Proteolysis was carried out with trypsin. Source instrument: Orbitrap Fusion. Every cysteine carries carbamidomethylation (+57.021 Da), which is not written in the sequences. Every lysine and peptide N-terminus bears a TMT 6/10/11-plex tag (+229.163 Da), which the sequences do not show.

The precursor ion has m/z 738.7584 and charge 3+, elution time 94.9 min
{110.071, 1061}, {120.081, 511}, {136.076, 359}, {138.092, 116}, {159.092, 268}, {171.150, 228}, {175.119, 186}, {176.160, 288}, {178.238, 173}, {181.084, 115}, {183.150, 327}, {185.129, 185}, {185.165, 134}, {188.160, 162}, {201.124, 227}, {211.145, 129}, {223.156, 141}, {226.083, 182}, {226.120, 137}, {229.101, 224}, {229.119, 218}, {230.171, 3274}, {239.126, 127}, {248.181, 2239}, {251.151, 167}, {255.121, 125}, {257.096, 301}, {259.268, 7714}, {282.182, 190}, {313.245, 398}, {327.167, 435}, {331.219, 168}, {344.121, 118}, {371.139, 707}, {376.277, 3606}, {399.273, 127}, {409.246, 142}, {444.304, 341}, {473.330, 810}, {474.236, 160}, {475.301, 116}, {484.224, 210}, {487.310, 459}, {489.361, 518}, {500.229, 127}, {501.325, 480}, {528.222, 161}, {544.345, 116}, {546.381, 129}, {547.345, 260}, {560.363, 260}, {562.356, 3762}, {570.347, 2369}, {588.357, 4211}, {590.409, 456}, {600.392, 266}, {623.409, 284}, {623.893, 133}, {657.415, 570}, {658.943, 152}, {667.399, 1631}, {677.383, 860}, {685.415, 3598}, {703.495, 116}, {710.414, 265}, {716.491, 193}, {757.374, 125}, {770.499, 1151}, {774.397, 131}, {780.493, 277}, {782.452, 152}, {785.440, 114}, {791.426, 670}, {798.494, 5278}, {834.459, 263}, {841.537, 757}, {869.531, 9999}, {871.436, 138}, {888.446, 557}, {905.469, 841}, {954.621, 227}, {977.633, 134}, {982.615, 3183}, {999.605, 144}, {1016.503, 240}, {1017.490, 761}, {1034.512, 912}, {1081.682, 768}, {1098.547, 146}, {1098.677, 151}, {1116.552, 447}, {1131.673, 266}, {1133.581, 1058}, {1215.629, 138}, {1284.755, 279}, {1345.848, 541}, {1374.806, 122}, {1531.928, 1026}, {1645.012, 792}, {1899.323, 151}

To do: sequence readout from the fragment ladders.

With m/z 738.7584 and charge 3+, the precursor has a neutral mass of 2213.253 Da.

y series from the C-terminal end, starting value H2O + H+ (19.018):
y1 376.277: +357.259 = K(+229.16)
y2 562.356: +186.079 = W
y3 677.383: +115.027 = D
y4 791.426: +114.043 = N
y5 905.469: +114.043 = N
y6 1034.512: +129.043 = E
y7 1133.581: +99.069 = V
End of the y ladder to MH+: 1080.68 = a stretch that the mass alone does not identify

Stepping through the b ions from the N-terminus, beginning from a proton (1.007):
b1 331.219: +330.212 = T with the terminal +229.16
b2 444.304: +113.085 = L/I
b3 501.325: +57.021 = G
b4 588.357: +87.032 = S
b5 685.415: +97.058 = P
b6 798.494: +113.079 = L/I
b7 869.531: +71.037 = A
b8 982.615: +113.084 = L/I
b9 1081.682: +99.067 = V

We match the spectrum to TLGSPIALVVENNDWK, calculated mass 2213.246 Da. These steps cannot tell L from I.

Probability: 0.99
Peak assignments: 869.531 [b7], 798.494 [b6], 588.357 [b4], 562.356 [y2], 376.277 [y1], 685.415 [b5], 230.171 [intact tag], 982.615 [b8], 570.347 [b4-H2O], 667.399 [b5-H2O], 770.499 [a6], 1133.581 [y7], 1034.512 [y6], 677.383 [y3], 905.469 [y5], 473.330 [a3], 1081.682 [b9], 1017.490 [y6-NH3], 841.537 [a7], 791.426 [y4], 657.415 [a5], 888.446 [y5-NH3], 501.325 [b3], 1116.552 [y7-NH3], 444.304 [b2], 183.150 [int(PI-CO)], 159.092 [immonium W], 560.363 [a4], 1016.503 [y6-H2O], 201.124 [int(VE-CO)], 954.621 [a8], 229.119 [int(VE)], 282.182 [int(PIA)], 185.129 [int(IA)], 331.219 [b1], 1215.629 [y8-NH3], 774.397 [y4-NH3], 211.145 [int(PI)], 344.121 [int(NND)], 544.345 [y2-H2O]